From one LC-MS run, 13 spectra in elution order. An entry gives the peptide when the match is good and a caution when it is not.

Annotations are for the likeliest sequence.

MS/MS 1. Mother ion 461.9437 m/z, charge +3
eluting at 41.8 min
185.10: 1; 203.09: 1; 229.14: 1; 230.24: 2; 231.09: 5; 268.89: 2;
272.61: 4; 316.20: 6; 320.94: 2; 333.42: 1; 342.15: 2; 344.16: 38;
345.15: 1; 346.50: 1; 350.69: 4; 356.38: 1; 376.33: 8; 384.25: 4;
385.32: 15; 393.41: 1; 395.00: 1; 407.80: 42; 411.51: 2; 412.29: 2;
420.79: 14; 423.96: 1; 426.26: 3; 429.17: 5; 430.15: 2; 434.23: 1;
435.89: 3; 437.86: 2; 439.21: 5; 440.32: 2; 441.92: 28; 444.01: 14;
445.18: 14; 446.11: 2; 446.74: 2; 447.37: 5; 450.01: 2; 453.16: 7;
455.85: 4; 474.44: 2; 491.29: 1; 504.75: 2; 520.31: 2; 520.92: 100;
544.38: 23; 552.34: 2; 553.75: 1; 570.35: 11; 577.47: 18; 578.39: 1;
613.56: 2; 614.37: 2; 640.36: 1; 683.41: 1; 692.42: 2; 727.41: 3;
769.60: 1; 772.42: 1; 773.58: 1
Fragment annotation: 376.33 y1; 447.37 y2; 544.38 y3; 407.80 y5(2+); 520.92 y7(2+); 577.47 y8(2+); 385.32 y8(3+); 231.09 b2; 344.16 b3; 570.35 b5; 420.79 b7(2+); 439.21 b4-H2O; 552.34 b5-H2O; 316.20 a3; 440.32 b4-H2O 13C
Interpretation: DDILINRPAK[+229.1629], almost certain, 99%
Bond coverage: 6 of 9
Stretches of unproven order: N6-R7

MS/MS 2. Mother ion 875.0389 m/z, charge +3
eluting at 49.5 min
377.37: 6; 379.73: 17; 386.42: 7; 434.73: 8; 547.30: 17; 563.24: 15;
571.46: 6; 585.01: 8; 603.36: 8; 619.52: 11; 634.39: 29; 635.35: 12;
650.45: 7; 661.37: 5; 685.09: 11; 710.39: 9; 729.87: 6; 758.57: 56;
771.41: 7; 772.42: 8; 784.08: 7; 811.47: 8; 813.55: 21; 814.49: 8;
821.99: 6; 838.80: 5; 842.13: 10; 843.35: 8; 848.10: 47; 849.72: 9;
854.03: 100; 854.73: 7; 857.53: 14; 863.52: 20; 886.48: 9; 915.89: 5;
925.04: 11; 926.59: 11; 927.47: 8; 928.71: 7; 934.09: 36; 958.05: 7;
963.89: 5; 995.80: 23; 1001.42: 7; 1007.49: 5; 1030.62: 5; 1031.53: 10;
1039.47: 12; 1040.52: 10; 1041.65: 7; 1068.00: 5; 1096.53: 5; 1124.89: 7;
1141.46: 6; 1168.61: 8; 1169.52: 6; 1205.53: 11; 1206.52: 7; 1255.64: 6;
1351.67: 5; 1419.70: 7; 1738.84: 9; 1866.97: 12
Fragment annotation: 547.30 y7; 634.39 y8; 771.41 y9; 386.42 y9(2+); 886.48 y10; 1001.42 y11; 1205.53 y13; 603.36 y13(2+); 685.09 y14(2+); 849.72 y17(2+); 563.24 b3; 650.45 b4; 813.55 b5; 926.59 b6; 1168.61 b8; 1255.64 b9; 995.80 b15(2+); 1351.67 y14-NH3; 635.35 y8 13C; 814.49 b5 13C; 927.47 b6 13C; 1169.52 b8 13C; 1206.52 y13 13C
Interpretation: [+229.1629]-SMDSYLNQSYGM[+15.9949]DN[+0.9840]HSGGGGGSR, highly likely, 95%
Bond coverage: 12 of 22
Stretches of unproven order: S1-D3, N7-Q8, G11-M12, G17-R23

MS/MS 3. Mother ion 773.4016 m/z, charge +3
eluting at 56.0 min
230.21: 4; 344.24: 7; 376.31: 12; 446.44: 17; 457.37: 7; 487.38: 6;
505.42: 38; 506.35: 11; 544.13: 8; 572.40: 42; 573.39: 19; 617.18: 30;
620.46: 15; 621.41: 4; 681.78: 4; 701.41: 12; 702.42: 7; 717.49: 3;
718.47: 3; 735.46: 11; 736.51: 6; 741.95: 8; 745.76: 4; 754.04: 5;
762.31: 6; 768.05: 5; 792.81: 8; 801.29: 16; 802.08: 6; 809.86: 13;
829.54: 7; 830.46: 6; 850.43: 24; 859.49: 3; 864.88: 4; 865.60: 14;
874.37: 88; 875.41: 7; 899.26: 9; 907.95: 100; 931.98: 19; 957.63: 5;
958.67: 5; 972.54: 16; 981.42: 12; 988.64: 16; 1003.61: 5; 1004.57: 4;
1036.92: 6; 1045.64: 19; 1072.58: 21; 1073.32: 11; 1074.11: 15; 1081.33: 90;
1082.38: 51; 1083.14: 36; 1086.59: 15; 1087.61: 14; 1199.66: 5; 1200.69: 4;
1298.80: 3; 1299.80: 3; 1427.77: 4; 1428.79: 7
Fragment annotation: 376.31 y1; 505.42 y2; 620.46 y3; 735.46 y4; 446.44 y5(2+); 617.18 y8(2+); 809.86 y11(2+); 874.37 y12(2+); 344.24 b1; 457.37 b2; 572.40 b3; 701.41 b4; 829.54 b5; 957.63 b6; 1086.59 b7; 1199.66 b8; 1298.80 b9; 1427.77 b10; 792.81 b11(2+); 487.38 y2-H2O; 717.49 y4-H2O; 718.47 y4-NH3; 1003.61 y6-NH3; 506.35 y2 13C; 573.39 b3 13C; 621.41 y3 13C; 702.42 b4 13C; 1200.69 b8 13C; 1299.80 b9 13C
Interpretation: [+229.1629]-NLDEQQELVERDDEK[+229.1629], almost certain, 99%
Bond coverage: 14 of 14
Cleavage: one end was not made by the enzyme
Stretches of unproven order: none

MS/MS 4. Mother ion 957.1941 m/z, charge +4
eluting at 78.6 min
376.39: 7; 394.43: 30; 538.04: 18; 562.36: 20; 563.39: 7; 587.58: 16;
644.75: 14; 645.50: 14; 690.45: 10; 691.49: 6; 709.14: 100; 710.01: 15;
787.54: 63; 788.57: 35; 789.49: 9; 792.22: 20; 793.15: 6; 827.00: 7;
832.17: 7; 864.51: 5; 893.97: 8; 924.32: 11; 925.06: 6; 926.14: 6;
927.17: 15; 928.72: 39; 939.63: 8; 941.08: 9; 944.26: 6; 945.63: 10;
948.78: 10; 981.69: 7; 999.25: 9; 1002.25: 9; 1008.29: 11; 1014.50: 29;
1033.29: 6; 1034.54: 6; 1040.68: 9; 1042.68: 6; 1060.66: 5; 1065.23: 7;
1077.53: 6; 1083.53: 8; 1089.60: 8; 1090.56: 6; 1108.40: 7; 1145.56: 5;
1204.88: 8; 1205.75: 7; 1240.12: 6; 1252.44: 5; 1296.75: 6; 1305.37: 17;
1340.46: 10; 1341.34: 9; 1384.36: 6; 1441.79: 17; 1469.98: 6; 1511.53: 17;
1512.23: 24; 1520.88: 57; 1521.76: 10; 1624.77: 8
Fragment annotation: 376.39 y1; 562.36 y3; 690.45 y4; 787.54 y5; 394.43 y5(2+); 945.63 y7; 1060.66 y8; 981.69 y17(2+); 538.04 b7(2+); 587.58 b8(2+); 709.14 b10(2+); 1204.88 b19(2+); 1340.46 b22(2+); 1469.98 b25(2+); 1042.68 y8-H2O; 1108.40 y20-H3PO4(2+); 792.22 b12-H3PO4(2+); 1511.53 b26-H2O(2+); 928.72 y7-NH3 or b24-H3PO4(3+); 563.39 y3 13C; 788.57 y5 13C
Interpretation: [+229.1629]-REESPMDVDQPS[+79.9663]PSAQDTQSIASDGTPQGEK[+229.1629], about even, 55%; alternatively [+229.1629]-REESPMDVDQPSPSAQDTQSIAS[+79.9663]DGTPQGEK[+229.1629], less likely, 15%; alternatively [+229.1629]-REESPMDVDQPSPS[+79.9663]AQDTQSIASDGTPQGEK[+229.1629], less likely, 10%; alternatively [+229.1629]-REESPMDVDQPSPSAQDTQS[+79.9663]IASDGTPQGEK[+229.1629], less likely, 10%
The site of the modification is ambiguous.

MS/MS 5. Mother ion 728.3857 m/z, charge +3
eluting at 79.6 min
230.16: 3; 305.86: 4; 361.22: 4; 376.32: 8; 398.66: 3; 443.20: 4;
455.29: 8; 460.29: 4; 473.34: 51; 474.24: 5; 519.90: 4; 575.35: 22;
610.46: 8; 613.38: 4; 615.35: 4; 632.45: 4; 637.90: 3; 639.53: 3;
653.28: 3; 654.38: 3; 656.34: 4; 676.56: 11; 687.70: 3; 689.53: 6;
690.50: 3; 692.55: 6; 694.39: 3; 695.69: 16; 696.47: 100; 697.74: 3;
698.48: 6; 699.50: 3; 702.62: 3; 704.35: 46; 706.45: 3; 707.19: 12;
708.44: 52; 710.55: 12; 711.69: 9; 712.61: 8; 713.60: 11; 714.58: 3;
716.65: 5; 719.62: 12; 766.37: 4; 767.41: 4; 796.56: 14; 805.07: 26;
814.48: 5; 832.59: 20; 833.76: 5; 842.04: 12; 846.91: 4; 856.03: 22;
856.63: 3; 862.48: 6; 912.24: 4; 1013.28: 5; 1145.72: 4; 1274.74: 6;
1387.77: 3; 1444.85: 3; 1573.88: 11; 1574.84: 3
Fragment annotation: 376.32 y1; 473.34 y2; 610.46 y3; 305.86 y3(2+); 796.56 y5; 519.90 y7(2+); 676.56 y10(2+); 805.07 y13(2+); 862.48 y14(2+); 912.24 y15(2+); 361.22 b1; 460.29 b2; 575.35 b3; 632.45 b4; 832.59 b6; 1145.72 b9; 1274.74 b10; 637.90 b10(2+); 1387.77 b11; 694.39 b11(2+); 1444.85 b12; 1573.88 b13; 856.03 b14(2+); 615.35 b4-NH3; 814.48 b6-H2O; 455.29 y6(2+) or y2-H2O; 474.24 y2 13C; 833.76 b6 13C; 1574.84 b13 13C
Interpretation: [+229.1629]-MVN[+0.9840]GVTPSEELGEHPK[+229.1629], almost certain, 99%
Bond coverage: 12 of 15
Stretches of unproven order: V5-T6, P7-E9

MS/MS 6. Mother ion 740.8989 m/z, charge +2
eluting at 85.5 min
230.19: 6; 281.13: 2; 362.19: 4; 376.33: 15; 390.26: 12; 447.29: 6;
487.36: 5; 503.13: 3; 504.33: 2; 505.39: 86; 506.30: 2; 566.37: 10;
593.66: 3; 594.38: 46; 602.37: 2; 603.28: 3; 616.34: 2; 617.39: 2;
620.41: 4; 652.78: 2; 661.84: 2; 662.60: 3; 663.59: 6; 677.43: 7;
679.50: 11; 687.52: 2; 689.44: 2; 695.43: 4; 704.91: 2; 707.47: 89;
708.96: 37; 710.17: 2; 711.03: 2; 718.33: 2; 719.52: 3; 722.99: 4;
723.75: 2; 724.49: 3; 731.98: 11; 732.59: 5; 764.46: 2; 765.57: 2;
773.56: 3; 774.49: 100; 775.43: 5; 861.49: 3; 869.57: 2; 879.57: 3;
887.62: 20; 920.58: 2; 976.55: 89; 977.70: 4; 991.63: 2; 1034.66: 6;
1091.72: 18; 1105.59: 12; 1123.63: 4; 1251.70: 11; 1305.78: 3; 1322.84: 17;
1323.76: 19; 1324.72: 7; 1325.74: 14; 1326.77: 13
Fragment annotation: 376.33 y1; 505.39 y2; 620.41 y3; 677.43 y4; 774.49 y5; 887.62 y6; 1034.66 y7; 1091.72 y8; 390.26 b1; 447.29 b2; 594.38 b3; 707.47 b4; 861.49 b6; 976.55 b7; 1105.59 b8; 487.36 y2-H2O; 602.37 y3-H2O; 869.57 y6-H2O; 689.44 b4-H2O; 362.19 a1; 566.37 a3; 679.50 a4; 731.98 parent-H2O(2+); 506.30 y2 13C; 775.43 y5 13C; 977.70 b7 13C
Interpretation: [+229.1629]-C[+57.0215]GFLPGN[+0.9840]EK[+229.1629], almost certain, 99%
Bond coverage: 8 of 8
Stretches of unproven order: none

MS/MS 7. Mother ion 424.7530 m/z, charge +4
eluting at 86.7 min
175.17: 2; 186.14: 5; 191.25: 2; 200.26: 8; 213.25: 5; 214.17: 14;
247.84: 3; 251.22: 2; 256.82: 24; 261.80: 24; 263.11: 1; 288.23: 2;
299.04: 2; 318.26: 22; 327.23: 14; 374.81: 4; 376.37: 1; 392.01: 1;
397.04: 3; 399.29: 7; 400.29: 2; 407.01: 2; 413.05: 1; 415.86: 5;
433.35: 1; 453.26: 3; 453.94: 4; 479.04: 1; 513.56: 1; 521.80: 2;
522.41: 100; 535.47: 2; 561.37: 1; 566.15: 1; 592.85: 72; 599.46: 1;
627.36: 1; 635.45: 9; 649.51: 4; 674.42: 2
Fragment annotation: 175.17 y1; 399.29 y3; 200.26 y3(2+); 256.82 y4(2+); 397.04 b5(2+); 453.26 b6(2+); 592.85 b8(2+); 400.29 y3 13C
Interpretation: [+229.1629]-RLPPVLYDIHSR at M+1, more likely than not, 70%

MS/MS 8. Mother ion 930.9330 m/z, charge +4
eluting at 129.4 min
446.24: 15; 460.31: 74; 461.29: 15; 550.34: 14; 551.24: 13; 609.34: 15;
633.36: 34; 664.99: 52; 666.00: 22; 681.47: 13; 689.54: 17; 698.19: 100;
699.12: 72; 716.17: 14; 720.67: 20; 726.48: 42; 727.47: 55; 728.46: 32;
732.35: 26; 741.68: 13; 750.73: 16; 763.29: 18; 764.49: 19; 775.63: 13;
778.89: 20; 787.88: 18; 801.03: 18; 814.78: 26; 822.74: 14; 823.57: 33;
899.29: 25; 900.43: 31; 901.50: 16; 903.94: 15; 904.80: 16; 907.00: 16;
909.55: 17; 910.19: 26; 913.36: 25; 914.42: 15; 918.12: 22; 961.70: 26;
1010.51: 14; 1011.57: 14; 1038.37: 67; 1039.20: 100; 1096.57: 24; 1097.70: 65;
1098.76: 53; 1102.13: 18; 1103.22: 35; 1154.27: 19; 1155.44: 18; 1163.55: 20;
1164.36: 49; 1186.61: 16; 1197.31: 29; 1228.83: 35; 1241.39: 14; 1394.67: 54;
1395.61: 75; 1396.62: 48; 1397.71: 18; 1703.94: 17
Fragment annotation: 446.24 y4; 609.34 y5; 1096.57 y10; 1394.67 y13; 698.19 y13(2+); 1038.37 y19(2+); 1102.13 y21(2+); 460.31 b2; 727.47 b5; 1010.51 b8; 664.99 b11(2+); 1097.70 b20(2+); 1154.27 b21-H2O(2+); 1163.55 b10-H2O or b21(2+); 461.29 b2 13C; 728.46 b5 13C
Interpretation: [+229.1629]-TEPGIGPEGNM[+15.9949]STGAPQPNLMPSNPDSGMYSPSR at M+2, highly likely, 85%
Bond coverage: 11 of 33
Stretches of unproven order: T1-E2, P3-I5, G6-E8, G9-M11, S12-T13, G14-A15, P16-L20, P22-N24, P25-M29, S31-R34

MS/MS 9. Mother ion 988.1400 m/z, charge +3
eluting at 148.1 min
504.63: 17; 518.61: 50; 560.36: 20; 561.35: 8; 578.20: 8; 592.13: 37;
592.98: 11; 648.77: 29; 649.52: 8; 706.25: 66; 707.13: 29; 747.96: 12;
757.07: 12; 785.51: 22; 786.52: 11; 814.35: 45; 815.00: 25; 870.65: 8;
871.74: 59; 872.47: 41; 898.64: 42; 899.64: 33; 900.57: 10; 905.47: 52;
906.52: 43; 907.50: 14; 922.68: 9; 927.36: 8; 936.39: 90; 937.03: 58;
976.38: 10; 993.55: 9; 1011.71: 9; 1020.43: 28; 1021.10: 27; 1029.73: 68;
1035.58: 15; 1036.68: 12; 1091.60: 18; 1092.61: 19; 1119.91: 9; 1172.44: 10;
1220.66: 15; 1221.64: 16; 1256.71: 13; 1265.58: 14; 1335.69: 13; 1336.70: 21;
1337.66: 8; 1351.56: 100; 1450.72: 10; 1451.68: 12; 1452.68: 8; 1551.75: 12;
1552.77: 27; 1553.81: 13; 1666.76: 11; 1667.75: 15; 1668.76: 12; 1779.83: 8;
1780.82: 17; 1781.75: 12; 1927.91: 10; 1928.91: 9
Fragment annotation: 905.47 y8; 1091.60 y10; 1220.66 y11; 1335.69 y12; 1450.72 y13; 1551.75 y14; 1666.76 y15; 1779.83 y16; 560.36 b3; 706.25 b10(2+); 757.07 b11(2+); 814.35 b12(2+); 871.74 b13(2+); 936.39 b14(2+); 1029.73 b16(2+); 1172.44 b19(2+); 1265.58 b20(2+); 1351.56 b22(2+); 927.36 b14-H2O(2+); 561.35 b3 13C
Interpretation: [+229.1629]-TQTPQ[+0.9840]LHFLDTDDEVSPTSWGDSR, less likely, 35%; alternatively [+229.1629]-TQ[+0.9840]TPQLHFLDTDDEVSPTSWGDSR, less likely, 20%
The site of the modification is ambiguous.

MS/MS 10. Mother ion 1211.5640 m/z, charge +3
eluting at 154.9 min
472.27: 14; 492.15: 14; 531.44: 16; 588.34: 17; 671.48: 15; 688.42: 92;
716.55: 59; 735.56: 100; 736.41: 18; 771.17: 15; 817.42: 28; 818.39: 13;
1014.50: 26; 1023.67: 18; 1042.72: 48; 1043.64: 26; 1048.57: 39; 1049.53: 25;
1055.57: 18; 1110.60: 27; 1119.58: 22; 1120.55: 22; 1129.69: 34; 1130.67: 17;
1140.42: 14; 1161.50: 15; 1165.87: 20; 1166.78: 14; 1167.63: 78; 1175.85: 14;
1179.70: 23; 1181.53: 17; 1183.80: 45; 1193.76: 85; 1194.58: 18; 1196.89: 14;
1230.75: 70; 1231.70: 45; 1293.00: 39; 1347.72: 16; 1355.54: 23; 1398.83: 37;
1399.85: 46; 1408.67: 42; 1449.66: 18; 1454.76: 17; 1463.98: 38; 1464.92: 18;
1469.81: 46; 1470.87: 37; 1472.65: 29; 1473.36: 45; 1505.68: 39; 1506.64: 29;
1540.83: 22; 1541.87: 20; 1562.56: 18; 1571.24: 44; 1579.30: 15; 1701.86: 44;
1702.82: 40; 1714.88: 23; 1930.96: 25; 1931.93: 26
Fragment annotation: 492.15 y5; 688.42 y7; 817.42 y8; 1048.57 y10; 1119.58 y11; 1505.68 y15; 1701.86 y17; 531.44 b3; 588.34 b4; 735.56 b5; 1042.72 b8; 1129.69 b9; 1230.75 b10; 1398.83 b12; 1469.81 b13; 1540.83 b14; 771.17 b14(2+); 1930.96 b17; 1014.50 b18(2+); 1293.00 b24(2+); 1472.65 b27(2+); 1571.24 b29(2+); 1463.98 b27-H2O(2+); 736.41 b5 13C; 818.39 y8 13C; 1043.64 b8 13C; 1049.53 y10 13C; 1130.67 b9 13C; 1231.70 b10 13C; 1470.87 b13 13C; 1506.64 y15 13C; 1541.87 b14 13C; 1702.82 y17 13C
Interpretation: [+229.1629]-SLTGM[+15.9949]PPLSTPAAAC[+57.0215]TEPVGEEAAC[+57.0215]AEPVGTAED at M+1, almost certain, 98%
Bond coverage: 17 of 33
Stretches of unproven order: S1-T3, P6-L8, P11-A12, C15-E17, G20-A23, C25-A26, P28-V29, G30-D34

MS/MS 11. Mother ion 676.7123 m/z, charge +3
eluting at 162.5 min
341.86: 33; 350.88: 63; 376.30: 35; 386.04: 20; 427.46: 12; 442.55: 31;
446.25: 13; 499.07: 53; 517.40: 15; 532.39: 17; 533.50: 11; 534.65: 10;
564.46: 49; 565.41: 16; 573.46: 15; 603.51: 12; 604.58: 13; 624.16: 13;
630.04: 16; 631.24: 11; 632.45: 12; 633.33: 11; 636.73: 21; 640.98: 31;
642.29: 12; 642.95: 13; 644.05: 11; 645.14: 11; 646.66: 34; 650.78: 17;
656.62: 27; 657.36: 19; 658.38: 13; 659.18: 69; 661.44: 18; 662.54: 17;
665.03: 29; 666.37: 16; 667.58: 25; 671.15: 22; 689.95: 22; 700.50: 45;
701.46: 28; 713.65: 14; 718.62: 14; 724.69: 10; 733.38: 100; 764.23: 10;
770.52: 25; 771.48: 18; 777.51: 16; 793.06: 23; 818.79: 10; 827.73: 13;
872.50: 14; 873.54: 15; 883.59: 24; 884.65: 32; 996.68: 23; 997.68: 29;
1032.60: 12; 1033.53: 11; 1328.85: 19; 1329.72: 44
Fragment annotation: 376.30 y1; 603.51 y4; 700.50 y5; 350.88 y5(2+); 872.50 y7; 1032.60 y8; 573.46 y9(2+); 630.04 y10(2+); 657.36 b4; 770.52 b5; 883.59 b6; 442.55 b6(2+); 996.68 b7; 499.07 b7(2+); 1328.85 b10; 665.03 b10(2+); 713.65 b11(2+); 564.46 y9-H2O(2+)
Interpretation: [+229.1629]-AEINILLC[+57.0215]GDPGTS[-18.0106]K[+229.1629], about even, 55%; alternatively [+229.1629]-AEINILLC[+57.0215]GDPGT[-18.0106]SK[+229.1629], less likely, 30%
The site of the modification is ambiguous.

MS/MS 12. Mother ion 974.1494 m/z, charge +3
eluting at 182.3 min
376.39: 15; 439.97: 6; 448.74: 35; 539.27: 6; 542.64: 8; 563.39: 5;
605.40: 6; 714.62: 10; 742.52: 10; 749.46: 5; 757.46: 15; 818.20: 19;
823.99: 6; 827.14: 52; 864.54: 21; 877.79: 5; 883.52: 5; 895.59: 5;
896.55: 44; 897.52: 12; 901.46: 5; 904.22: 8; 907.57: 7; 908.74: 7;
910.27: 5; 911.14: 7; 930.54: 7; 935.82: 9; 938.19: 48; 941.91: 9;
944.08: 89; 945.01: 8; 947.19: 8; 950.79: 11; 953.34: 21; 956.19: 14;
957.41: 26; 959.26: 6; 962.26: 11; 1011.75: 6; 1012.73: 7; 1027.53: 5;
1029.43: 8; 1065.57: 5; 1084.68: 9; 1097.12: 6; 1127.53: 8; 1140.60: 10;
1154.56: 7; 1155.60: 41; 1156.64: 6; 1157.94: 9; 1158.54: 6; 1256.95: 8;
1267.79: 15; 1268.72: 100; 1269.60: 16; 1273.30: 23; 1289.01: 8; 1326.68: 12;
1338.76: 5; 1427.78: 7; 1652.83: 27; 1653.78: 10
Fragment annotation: 376.39 y1; 605.40 y3; 742.52 y4; 896.55 y6; 448.74 y6(2+); 1140.60 y8; 1326.68 y9; 1427.78 y10; 714.62 y10(2+); 1652.83 y12; 827.14 y12(2+); 883.52 y13(2+); 563.39 b3; 749.46 b4; 864.54 b5; 1027.53 b6; 1084.68 b7; 1155.60 b8; 1268.72 b9; 1158.54 b18(2+); 1273.30 b20(2+); 897.52 y6 13C; 1156.64 b8 13C; 1269.60 b9 13C; 1653.78 y12 13C
Interpretation: [+229.1629]-GYIWN[+0.9840]YGAIPQTWEDPGHNDK[+229.1629], almost certain, 98%
Bond coverage: 14 of 20
Stretches of unproven order: G1-I3, P10-Q11, E14-D15, P16-G17, N19-D20

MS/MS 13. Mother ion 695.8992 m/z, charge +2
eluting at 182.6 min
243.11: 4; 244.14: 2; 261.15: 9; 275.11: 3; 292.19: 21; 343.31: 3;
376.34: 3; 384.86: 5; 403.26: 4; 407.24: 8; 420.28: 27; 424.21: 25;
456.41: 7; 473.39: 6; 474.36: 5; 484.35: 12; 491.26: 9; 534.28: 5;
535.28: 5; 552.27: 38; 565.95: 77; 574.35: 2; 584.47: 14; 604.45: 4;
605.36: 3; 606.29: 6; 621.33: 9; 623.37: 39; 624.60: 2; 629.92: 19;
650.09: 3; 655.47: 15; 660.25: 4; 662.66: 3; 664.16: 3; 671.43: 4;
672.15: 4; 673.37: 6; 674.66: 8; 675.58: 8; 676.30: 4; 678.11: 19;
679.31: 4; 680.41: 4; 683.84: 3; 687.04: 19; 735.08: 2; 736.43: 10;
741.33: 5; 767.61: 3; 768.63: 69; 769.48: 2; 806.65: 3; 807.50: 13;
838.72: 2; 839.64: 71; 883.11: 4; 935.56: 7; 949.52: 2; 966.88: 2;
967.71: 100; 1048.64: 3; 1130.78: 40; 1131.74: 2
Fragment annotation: 261.15 y2; 424.21 y3; 552.27 y4; 623.37 y5; 736.43 y6; 807.50 y7; 935.56 y8; 1048.64 y9; 343.31 b1; 456.41 b2; 584.47 b3; 655.47 b4; 768.63 b5; 839.64 b6; 967.71 b7; 1130.78 b8; 243.11 y2-H2O; 407.24 y3-NH3; 534.28 y4-H2O; 606.29 y5-NH3; 687.04 parent-H2O(2+); 769.48 b5 13C; 1131.74 b8 13C
Interpretation: [+229.1629]-LLQALAQYQN, almost certain, 99%
Bond coverage: 8 of 9
Cleavage: one end was not made by the enzyme
Stretches of unproven order: Q9-N10

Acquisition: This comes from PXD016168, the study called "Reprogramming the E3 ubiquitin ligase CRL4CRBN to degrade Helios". Source species: Homo sapiens. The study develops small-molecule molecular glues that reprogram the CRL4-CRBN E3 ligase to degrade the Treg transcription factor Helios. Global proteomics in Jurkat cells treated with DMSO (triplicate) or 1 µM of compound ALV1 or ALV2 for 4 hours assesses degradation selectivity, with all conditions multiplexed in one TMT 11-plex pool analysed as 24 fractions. Sample conditions: run type: fraction series; strain: Jurkat; material: cells; health: T-cell acute lymphoblastic leukemia cell line; time: 4 hours; tmt channels: vehicle (DMSO) x3, ALV1 1 µM, ALV2 1 µM; fraction: 19. Protease: trypsin. The spectra come from Orbitrap Fusion Lumos, and fragmentation was by CID. Expect fragment mass errors of up to 0.5 m/z.